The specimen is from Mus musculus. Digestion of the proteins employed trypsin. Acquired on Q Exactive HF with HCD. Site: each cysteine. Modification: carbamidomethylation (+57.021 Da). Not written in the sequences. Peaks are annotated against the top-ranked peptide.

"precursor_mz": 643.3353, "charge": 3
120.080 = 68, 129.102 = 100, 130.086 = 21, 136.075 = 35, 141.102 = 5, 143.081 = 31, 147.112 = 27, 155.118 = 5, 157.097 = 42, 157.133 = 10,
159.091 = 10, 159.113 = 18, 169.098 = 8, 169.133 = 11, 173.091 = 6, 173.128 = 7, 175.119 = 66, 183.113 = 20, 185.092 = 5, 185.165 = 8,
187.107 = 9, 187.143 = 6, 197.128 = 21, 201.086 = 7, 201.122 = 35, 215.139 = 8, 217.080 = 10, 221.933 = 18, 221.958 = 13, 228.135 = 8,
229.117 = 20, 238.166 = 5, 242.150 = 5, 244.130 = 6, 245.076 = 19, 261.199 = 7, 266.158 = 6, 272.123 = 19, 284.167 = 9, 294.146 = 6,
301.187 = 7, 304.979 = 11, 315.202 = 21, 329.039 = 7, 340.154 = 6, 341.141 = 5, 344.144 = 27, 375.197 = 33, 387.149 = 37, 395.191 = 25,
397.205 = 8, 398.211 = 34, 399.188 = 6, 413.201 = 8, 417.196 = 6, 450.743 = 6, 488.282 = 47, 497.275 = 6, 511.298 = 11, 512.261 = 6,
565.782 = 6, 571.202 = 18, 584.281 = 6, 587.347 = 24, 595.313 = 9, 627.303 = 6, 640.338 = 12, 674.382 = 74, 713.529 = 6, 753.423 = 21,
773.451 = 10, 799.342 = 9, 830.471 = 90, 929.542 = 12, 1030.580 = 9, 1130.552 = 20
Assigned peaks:
830.471,y8
674.382,y6
175.119,y1
488.282,y4
387.149,b4
375.197,y3
143.081,b2
587.347,y5
272.123,b3
929.542,y9
773.451,y7
799.342,b8
1030.580,y10
413.201,internal PVSE
244.130,a3
399.188,internal DPVS
417.196,internal SEVT
Possible identities:
- AAEDPVSEVTVGVSVLAER, probability 99%
Monoisotopic mass: 1926.9898 Da
Mass error: -3.0 ppm
Bond coverage: 13 of 18
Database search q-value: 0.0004
From protein: Protein kinase C delta type (Prkcd, P28867)
Location: 76-94
Species: Mus musculus
Stretches of unproven order: P5-E8, A17-E18